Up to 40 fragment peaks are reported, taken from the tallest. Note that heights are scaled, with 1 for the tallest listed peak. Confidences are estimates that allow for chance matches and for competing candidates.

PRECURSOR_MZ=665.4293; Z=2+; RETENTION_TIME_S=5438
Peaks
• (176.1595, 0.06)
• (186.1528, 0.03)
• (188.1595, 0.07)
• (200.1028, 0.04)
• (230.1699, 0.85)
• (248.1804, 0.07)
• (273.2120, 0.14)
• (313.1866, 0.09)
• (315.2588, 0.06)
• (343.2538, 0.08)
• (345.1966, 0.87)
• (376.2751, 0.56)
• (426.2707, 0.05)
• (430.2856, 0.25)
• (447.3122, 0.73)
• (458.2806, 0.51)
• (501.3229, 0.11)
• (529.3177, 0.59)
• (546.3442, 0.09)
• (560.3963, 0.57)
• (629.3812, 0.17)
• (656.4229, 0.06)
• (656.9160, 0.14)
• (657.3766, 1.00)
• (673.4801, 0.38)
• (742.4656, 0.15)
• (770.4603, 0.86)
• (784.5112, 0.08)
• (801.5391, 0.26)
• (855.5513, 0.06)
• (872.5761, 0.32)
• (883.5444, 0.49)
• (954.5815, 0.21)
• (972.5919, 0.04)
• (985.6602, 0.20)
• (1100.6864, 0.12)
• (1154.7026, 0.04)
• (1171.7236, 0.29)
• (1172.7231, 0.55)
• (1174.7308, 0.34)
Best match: [TMT6plex]-DLAQLIAK[TMT6plex], 0.99
Mods: a TMT 6/10/11-plex tag on the N-terminus and a TMT 6/10/11-plex tag on K8
Formula: C55[13C]8H110N12[15N]2O16
Theoretical neutral mass: 1328.8433 Da
Backbone bonds with an ion: 7 of 7
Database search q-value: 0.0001
Protein: Heat shock protein 75 kDa, mitochondrial (Trap1, A1Z6L9)
Location: 650-657
Observed mass: 1328.844 Da
Residues the ladder does not order: none
Peaks accounted for:
200.10,AQ internal
230.17,cleaved tag
313.19,LAQ internal
345.20,b1
376.28,y1
426.27,LAQL internal
430.29,a2
447.31,y2
458.28,b2
501.32,a3
529.32,b3
560.40,y3
629.38,a4
656.42,precursor-H2O^2+
656.92,precursor-NH3^2+
657.38,b4
673.48,y4
742.47,a5
770.46,b5
784.51,y5-NH3
801.54,y5
855.55,y6-NH3
872.58,y6
883.54,b6
954.58,b7
985.66,y7

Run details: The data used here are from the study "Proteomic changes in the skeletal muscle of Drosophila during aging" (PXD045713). Origin (species): Drosophila melanogaster. The sample: run type: fraction series; strain: w1118; material: thorax (skeletal muscle), male; mixed conditions: age 1 week and 8 weeks; fraction: 6. Protease used: trypsin. MS/MS on Orbitrap Fusion, fragmentation by HCD.